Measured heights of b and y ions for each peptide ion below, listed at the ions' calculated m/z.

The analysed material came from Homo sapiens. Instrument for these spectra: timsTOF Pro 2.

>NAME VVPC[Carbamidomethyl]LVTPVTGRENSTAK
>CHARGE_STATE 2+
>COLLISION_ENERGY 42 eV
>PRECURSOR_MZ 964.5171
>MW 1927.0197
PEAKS
  456.228:100.0 "b4"
  965.549:86.8 "b9"
  520.273:69.1 "y5"
  866.480:52.9 "b8"
  805.416:38.2 "y7"
  963.485:38.2 "y9"
  1260.654:38.2 "y12"
  769.428:35.3 "b7"
  1159.607:33.8 "y11"
  1359.723:33.8 "y13"
  1472.807:32.3 "y14"
  569.312:14.7 "b5"
  668.380:14.7 "b6"
  1066.597:14.7 "b10"

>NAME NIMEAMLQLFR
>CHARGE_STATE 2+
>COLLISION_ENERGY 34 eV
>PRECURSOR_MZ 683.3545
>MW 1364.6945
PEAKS
  563.330:100.0 "y4"
  1138.575:74.0 "y9"
  676.414:57.7 "y5"
  359.175:54.8 "b3"
  1007.534:51.9 "y8"
  559.254:49.0 "b5"
  878.492:49.0 "y7"
  807.455:41.4 "y6"
  435.271:37.5 "y3"

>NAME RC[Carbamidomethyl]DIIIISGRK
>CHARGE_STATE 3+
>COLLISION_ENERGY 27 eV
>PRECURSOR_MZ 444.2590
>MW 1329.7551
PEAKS
  432.166:100.0 "b3"
  545.250:87.1 "b4"
  560.352:49.3 "y5"
  447.267:35.0 "y4"
  317.139:27.2 "b2"
  303.214:26.3 "y2"
  658.334:24.9 "b5"
  771.418:24.4 "b6"
  673.436:20.3 "y6"
  360.235:19.4 "y3"
  280.679:15.7 "y5++"
  224.137:12.4 "y4++"

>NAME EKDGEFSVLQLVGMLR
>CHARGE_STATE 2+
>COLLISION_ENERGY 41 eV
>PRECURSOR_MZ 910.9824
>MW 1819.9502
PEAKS
  476.265:100.0 "y4"
  1115.661:96.8 "y10"
  929.560:88.2 "y8"
  706.304:82.8 "b6"
  288.203:76.4 "y2"
  688.417:76.4 "y6"
  559.236:60.2 "b5"
  373.172:50.5 "b3"
  575.333:49.5 "y5"
  1005.489:45.2 "b9"
  1345.700:44.1 "b12"
  1133.547:40.9 "b10"
  1646.846:37.6 "b15"
  430.193:35.5 "b4"
  1448.793:35.5 "y13"
  793.336:32.3 "b7"
  1028.629:30.1 "y9"
  892.405:29.0 "b8"
  816.476:28.0 "y7"
  1563.820:28.0 "y14"
  1391.771:26.9 "y12"
  1262.729:23.7 "y11"
  1246.631:10.8 "b11"
  1402.721:10.8 "b13"

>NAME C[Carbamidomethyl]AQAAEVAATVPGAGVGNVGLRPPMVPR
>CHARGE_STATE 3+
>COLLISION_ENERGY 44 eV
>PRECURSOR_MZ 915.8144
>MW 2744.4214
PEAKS
  1008.562:100.0 "y21++"
  431.171:62.7 "b4"
  837.467:62.7 "y17++"
  973.044:59.7 "y20++"
  937.525:53.7 "y19++"
  1058.096:44.8 "y22++"
  801.356:37.3 "b8"
  1122.618:37.3 "y23++"
  1673.927:37.3 "y17"

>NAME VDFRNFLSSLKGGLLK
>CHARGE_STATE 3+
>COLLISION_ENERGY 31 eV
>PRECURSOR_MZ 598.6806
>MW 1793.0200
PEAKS
  408.271:100.0 "y8++"
  615.419:85.7 "y6"
  390.195:84.1 "b6++"
  790.470:84.1 "y14++"
  487.324:74.6 "y5"
  430.302:73.0 "y4"
  308.213:68.3 "y6++"
  1066.532:68.3 "b9"
  779.383:63.5 "b6"
  847.983:61.9 "y15++"
  815.535:55.6 "y8"
  902.567:55.6 "y9"
  1015.651:55.6 "y10"
  979.500:38.1 "b8"
  518.272:31.7 "b4"
  1179.616:31.7 "b10"
  892.468:20.6 "b7"
  632.315:15.9 "b5"

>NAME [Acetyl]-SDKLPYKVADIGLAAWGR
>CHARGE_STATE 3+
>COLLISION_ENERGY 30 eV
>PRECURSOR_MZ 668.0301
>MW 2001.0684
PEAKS
  730.399:100.0 "y7"
  580.303:80.3 "b10++"
  522.790:51.8 "b9++"
  486.256:47.4 "b4"
  758.917:45.3 "y14++"
  418.220:38.7 "y3"
  489.257:38.7 "y4"
  583.309:34.3 "b5"
  487.271:21.2 "b8++"
  973.535:19.7 "b8"
  710.391:19.0 "y13++"
  560.294:18.2 "y5"
  958.510:17.5 "y9"
  636.845:16.1 "b11++"
  1029.548:16.1 "y10"
  673.378:15.3 "y6"
  628.859:8.0 "y12++"
  815.459:8.0 "y15++"
  843.484:8.0 "y8"
  1128.616:8.0 "y11"
  665.356:7.3 "b12++"

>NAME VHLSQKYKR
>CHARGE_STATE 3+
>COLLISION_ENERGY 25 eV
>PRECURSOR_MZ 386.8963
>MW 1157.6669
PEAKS
  594.372:100.0 "y4"
  466.277:91.3 "y3"
  530.307:76.7 "y8++"
  303.214:68.0 "y2"
  809.463:62.2 "y6"
  297.690:61.2 "y4++"
  361.719:59.2 "y5++"
  405.235:56.3 "y6++"
  722.431:43.7 "y5"
  237.135:40.8 "b2"
  350.219:40.8 "b3"
  461.777:40.8 "y7++"
  922.547:40.8 "y7"
  437.251:22.3 "b4"

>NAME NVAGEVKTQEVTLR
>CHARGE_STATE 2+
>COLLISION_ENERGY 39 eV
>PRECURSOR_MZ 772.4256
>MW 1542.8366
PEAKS
  1155.600:100.0 "b11"
  471.220:64.1 "b5"
  214.119:56.2 "b2"
  927.489:54.0 "b9"
  488.319:52.8 "y4"
  974.563:51.7 "y8"
  617.362:49.4 "y5"
  389.251:48.3 "y3"
  846.468:43.8 "y7"
  1330.733:43.8 "y12"
  745.420:42.7 "y6"
  1073.631:40.5 "y9"
  570.288:30.3 "b6"
  1202.674:30.3 "y10"
  1259.695:25.9 "y11"
  1056.532:14.6 "b10"
  285.156:13.5 "b3"
  799.431:11.2 "b8"

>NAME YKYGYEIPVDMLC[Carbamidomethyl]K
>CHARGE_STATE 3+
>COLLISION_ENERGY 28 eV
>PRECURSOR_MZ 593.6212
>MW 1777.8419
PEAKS
  507.750:100.0 "b8++"
  420.228:96.1 "y3"
  551.268:88.5 "y4"
  455.229:82.0 "b3"
  804.356:79.5 "b6"
  666.295:75.6 "y5"
  975.500:75.6 "y8"
  862.416:73.1 "y7"
  307.143:71.8 "y2"
  431.712:71.8 "y7++"
  675.314:65.4 "b5"
  917.440:62.8 "b7"
  459.224:60.3 "b7++"
  765.363:43.6 "y6"
  512.250:35.9 "b4"